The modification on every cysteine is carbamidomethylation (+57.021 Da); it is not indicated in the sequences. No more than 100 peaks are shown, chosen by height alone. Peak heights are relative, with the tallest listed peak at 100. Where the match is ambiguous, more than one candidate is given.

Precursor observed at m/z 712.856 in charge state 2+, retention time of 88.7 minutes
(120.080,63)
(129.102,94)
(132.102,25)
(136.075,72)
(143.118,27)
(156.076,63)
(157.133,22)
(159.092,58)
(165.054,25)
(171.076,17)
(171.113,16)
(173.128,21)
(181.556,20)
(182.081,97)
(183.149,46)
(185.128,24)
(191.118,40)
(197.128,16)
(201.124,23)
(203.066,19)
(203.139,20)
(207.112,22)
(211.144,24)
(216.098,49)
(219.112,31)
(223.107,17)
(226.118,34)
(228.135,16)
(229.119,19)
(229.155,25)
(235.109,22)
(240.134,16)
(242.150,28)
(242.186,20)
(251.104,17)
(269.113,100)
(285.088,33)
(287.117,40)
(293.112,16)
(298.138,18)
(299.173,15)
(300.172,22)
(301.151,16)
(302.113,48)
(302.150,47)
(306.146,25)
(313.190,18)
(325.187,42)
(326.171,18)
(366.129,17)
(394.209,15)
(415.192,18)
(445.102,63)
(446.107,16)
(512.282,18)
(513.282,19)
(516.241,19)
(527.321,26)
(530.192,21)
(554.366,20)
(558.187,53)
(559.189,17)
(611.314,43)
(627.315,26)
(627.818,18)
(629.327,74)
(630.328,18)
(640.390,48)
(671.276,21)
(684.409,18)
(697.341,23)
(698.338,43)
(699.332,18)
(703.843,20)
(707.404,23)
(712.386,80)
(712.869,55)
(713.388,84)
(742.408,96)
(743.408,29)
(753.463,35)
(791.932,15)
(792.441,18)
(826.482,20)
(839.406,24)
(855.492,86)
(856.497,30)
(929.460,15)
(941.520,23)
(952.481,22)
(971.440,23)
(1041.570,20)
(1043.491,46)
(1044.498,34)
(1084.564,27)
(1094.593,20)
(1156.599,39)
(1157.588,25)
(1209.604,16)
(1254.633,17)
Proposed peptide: SQDGKLIIWDSY
Posterior probability: 99%
PTMs: none
Formula: C65H97N15O21
Calculated mass: 1423.6983 Da
Intensity explained: 29%
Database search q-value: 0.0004
Specificity: one end was not made by the enzyme
Residues whose order the peaks leave open: S1-Q2, G4-K5
Assigned peaks: y1 = 182.081 | y2 = 269.113 | y9 = 1094.593 | y10 = 1209.604 | b2 = 216.098 | b5 = 516.241 | b6 = 629.327 | b7 = 742.408 | b8 = 855.492 | b9 = 1041.570 | b10 = 1156.599 | y2-H2O = 251.104 | y3-H2O = 366.129 | b6-H2O = 611.314 | b9-H2O(2+) = 512.282 | internal DGK = 301.151 | Imm-Y = 136.075 | Imm-W = 159.092 | b6 isotope = 630.328 | b7 isotope = 743.408 | b8 isotope = 856.497

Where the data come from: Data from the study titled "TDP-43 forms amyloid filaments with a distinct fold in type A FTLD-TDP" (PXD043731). The sample comes from Homo sapiens. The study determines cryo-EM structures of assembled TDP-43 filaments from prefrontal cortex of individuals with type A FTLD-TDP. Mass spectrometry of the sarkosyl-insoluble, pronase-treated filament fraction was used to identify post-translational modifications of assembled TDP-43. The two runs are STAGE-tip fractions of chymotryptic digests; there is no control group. Protease used: chymotrypsin. Acquired on Orbitrap Eclipse with HCD.